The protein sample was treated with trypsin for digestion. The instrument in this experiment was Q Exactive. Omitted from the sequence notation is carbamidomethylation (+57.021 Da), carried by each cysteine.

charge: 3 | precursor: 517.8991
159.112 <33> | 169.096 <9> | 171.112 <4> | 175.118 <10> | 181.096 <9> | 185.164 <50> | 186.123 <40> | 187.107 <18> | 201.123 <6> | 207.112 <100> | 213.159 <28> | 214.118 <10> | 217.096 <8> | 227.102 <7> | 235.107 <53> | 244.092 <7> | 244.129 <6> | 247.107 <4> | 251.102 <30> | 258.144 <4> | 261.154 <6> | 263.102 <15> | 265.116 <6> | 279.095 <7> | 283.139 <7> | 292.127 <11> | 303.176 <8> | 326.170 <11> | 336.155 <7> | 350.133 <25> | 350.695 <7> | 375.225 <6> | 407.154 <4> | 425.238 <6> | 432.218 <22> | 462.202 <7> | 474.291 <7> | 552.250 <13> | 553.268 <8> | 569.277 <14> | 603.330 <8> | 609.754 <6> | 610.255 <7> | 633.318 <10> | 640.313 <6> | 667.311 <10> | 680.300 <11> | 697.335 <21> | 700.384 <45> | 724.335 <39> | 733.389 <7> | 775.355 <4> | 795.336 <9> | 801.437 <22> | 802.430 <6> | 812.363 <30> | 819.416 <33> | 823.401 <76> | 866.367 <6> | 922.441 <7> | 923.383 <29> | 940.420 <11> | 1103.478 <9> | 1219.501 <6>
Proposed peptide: VSFDYQDGAHGNNK
Confidence in the match: 0.99
Modifications: none; Chemical formula: C66H94N20O24; Calculated monoisotopic mass: 1550.6750 Da; Precursor error: +0.3 ppm; Share of listed intensity explained: 29%; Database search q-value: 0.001; Order not fixed by the main ion series: V1-S2, G11-N12, N13-K14
What each peak is:
159.112 <33> "a2" | 169.096 <9> "b2-H2O" | 171.112 <4> "?" | 175.118 <10> "?" | 181.096 <9> "?" | 185.164 <50> "?" | 186.123 <40> "?" | 187.107 <18> "b2" | 201.123 <6> "?" | 207.112 <100> "?" | 213.159 <28> "?" | 214.118 <10> "?" | 217.096 <8> "?" | 227.102 <7> "?" | 235.107 <53> "?" | 244.092 <7> "internal DGA" | 244.129 <6> "y2-NH3" | 247.107 <4> "?" | 251.102 <30> "?" | 258.144 <4> "?" | 261.154 <6> "y2" | 263.102 <15> "?" | 265.116 <6> "?" | 279.095 <7> "?" | 283.139 <7> "?" | 292.127 <11> "?" | 303.176 <8> "?" | 326.170 <11> "?" | 336.155 <7> "?" | 350.133 <25> "internal SFD" | 350.695 <7> "?" | 375.225 <6> "?" | 407.154 <4> "internal DYQ" | 425.238 <6> "?" | 432.218 <22> "y4" | 462.202 <7> "y9-NH3^2" | 474.291 <7> "?" | 552.250 <13> "y10^2" | 553.268 <8> "?" | 569.277 <14> "y5" | 603.330 <8> "?" | 609.754 <6> "y11^2" | 610.255 <7> "y11^2 M+1" | 633.318 <10> "?" | 640.313 <6> "y6" | 667.311 <10> "?" | 680.300 <11> "y7-NH3" | 697.335 <21> "y7" | 700.384 <45> "?" | 724.335 <39> "?" | 733.389 <7> "?" | 775.355 <4> "?" | 795.336 <9> "y8-NH3" | 801.437 <22> "?" | 802.430 <6> "?" | 812.363 <30> "y8" | 819.416 <33> "?" | 823.401 <76> "?" | 866.367 <6> "?" | 922.441 <7> "?" | 923.383 <29> "y9-NH3" | 940.420 <11> "y9" | 1103.478 <9> "y10" | 1219.501 <6> "?"